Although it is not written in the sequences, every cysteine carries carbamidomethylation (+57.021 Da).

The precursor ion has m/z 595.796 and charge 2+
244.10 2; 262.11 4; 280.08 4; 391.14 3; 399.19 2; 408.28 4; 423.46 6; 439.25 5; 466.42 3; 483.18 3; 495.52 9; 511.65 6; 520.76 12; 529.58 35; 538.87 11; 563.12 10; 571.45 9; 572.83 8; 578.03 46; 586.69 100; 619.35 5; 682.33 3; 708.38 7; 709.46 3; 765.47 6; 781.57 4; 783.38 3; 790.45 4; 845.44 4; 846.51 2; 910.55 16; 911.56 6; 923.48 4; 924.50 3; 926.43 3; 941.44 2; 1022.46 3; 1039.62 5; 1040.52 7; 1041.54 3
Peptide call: GGSGSHNWGTVK[Label:2H(4)]
P(correct): 99%
Not ruled out: none in contention
Chemical formula: C50H71[2H]4N17O17
Intensity explained: 49%
Bonds covered: 7 of 11
Source protein: SERPINE1 mRNA-binding protein 1 (SERBP1, Q8NC51)
Position in protein: 217-228
Organism: Homo sapiens
Measured neutral mass: 1189.577 Da
Residues the ladder does not order: G4-S5, N7-W8, G9-T10
Fragment assignments:
mz,ion
408.28,y4+
708.38,y6+ +NW
845.44,y7+ +H
423.46,y7++
495.52,y9++ +GS
538.87,y10++ +S
483.18,b6+
783.38,b8+ +NW
941.44,b10+ +GT
1040.52,b11+ +V
520.76,b11++
923.48,b10-H2O+
1022.46,b11-H2O+
586.69,prec-H2O++
709.46,y6+ isotope
846.51,y7+ isotope
1041.54,b11+ isotope

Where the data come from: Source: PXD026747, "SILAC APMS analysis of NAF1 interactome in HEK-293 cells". The biological material was derived from Homo sapiens. Recorded for this sample: strain: Flp-In T-REx 293; material: cells; time: 3 h induction. Peptides were generated by digestion with trypsin. What were the spectra measured on? LTQ Orbitrap Elite. Fragment masses are of low resolution, good to about 0.5 m/z.